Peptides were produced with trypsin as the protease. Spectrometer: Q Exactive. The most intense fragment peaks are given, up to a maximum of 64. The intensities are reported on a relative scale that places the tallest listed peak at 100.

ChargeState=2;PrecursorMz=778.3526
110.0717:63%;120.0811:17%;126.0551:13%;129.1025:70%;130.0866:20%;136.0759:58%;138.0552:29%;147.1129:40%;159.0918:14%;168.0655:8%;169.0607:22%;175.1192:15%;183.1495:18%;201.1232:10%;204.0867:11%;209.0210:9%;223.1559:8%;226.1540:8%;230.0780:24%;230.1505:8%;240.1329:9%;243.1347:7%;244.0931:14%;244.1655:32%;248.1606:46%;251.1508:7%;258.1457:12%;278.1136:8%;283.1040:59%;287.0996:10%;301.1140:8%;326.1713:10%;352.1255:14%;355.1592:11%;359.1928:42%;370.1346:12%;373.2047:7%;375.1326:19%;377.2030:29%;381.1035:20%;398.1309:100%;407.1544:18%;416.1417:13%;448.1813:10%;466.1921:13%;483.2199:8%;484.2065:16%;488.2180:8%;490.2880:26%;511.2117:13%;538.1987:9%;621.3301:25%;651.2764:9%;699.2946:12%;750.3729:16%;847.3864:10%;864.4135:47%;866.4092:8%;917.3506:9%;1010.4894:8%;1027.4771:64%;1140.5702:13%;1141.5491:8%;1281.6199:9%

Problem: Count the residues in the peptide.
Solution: 13 amino acid residues.

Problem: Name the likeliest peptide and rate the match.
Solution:
  EGNDLYNEMIETK: confident, 99%

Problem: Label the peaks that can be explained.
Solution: y1 at 147.1129, y2 at 248.1606, y3 at 377.2030, y4 at 490.2880, y5 at 621.3301, y6 at 750.3729, y7 at 864.4135, y8 at 1027.4771, y9 at 1140.5702, b3 at 301.1140, b4 at 416.1417, y1-H2O at 129.1025, y1-NH3 at 130.0866, y2-H2O at 230.1505, y3-H2O at 359.1928, y7-NH3 at 847.3864, b2-H2O at 169.0607, b3-H2O at 283.1040, b4-H2O at 398.1309, b5-H2O at 511.2117, internal-ND at 230.0780, internal-IE at 243.1347, internal-NE at 244.0931, internal-YN at 278.1136, internal-GND at 287.0996, internal-NEM at 375.1326, internal-YNE at 407.1544, internal-NEMI at 488.2180, internal-YNEM at 538.1987, imm. Y at 136.0759

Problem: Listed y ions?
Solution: y1, y2, y3, y4, y5, y6, y7, y8 and y9.

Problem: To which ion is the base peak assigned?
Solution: m/z 398.1309 represents b4-H2O, namely the first 4 residues (EGND), charge 1+ after loss of water.